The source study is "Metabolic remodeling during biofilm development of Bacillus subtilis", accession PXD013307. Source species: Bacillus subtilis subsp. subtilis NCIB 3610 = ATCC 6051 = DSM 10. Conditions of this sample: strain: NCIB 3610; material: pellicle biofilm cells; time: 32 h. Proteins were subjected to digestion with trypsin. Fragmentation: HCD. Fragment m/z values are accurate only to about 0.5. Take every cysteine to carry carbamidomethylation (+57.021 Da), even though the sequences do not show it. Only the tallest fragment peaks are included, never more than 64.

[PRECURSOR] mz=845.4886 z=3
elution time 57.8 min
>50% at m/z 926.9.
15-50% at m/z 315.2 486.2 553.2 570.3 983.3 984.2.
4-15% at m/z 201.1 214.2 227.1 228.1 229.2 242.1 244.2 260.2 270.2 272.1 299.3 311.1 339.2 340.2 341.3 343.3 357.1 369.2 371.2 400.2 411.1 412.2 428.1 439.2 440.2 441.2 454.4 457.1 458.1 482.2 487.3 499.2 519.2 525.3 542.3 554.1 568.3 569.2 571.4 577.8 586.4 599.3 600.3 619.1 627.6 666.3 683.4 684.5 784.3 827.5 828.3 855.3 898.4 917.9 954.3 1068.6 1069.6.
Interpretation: AAAENIIPTSTGAAK(+70.04)AVSLVLPELK
Confidence: likely, 75%
Neutral mass: 2533.444 Da
Annotation:
m/z 214.2: b3
m/z 242.1: y2-H2O
m/z 260.2: y2
m/z 315.2: a4
m/z 343.3: b4
m/z 371.2: y3-H2O
m/z 439.2: b5-H2O
m/z 440.2: b5-NH3
m/z 457.1: b5
m/z 486.2: y4
m/z 487.3: y4 isotope
m/z 553.2: b6-NH3
m/z 554.1: b6-NH3 isotope
m/z 570.3: b6
m/z 571.4: b6 isotope
m/z 599.3: y5 or b13^2
m/z 666.3: b7-NH3
m/z 683.4: b7
m/z 827.5: y16^2
m/z 926.9: y18^2
m/z 983.3: y19^2
m/z 1068.6: y10